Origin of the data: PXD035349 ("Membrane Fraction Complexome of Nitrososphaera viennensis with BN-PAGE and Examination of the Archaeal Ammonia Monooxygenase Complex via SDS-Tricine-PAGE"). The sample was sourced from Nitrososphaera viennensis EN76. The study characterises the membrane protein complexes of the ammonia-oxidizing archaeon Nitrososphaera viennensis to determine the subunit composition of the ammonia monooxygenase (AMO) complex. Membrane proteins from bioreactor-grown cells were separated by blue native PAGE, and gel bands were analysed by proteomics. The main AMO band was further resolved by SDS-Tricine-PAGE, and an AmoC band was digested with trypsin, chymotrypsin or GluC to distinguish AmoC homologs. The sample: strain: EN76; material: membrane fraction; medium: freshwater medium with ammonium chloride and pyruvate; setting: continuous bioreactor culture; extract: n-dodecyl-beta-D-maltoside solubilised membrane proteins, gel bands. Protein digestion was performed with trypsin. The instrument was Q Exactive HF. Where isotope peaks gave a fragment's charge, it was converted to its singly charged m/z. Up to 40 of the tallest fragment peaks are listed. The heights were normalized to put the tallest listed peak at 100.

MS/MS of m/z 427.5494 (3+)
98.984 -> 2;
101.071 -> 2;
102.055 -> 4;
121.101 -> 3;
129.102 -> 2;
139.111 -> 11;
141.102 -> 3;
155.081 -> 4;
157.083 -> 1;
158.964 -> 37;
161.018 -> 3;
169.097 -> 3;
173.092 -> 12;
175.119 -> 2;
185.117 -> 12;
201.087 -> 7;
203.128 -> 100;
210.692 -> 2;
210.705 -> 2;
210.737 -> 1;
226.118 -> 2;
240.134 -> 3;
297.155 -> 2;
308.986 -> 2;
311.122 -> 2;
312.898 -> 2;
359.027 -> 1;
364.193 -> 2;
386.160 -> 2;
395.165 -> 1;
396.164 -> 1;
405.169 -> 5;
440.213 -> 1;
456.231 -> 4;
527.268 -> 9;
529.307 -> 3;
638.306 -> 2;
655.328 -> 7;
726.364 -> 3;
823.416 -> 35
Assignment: AEGTVPAQAGSHR
Est. probability: 99%
Precursor mass error: -0.4 ppm
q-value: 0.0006
From protein: Uncharacterized protein (NVIE_028180, A0A060HVK9)
Taxon: Nitrososphaera viennensis
Marked peaks: Q immonium = 101.071, E immonium = 102.055, a2+ = 173.092, y1+ = 175.119, b2+ = 201.087, int(PAQ) = 297.155, b5-H2O+ = 440.213, y4+ = 456.231, y5+ = 527.268, y6-NH3+ = 638.306, y6+ = 655.328, y7+ = 726.364, y8+ = 823.416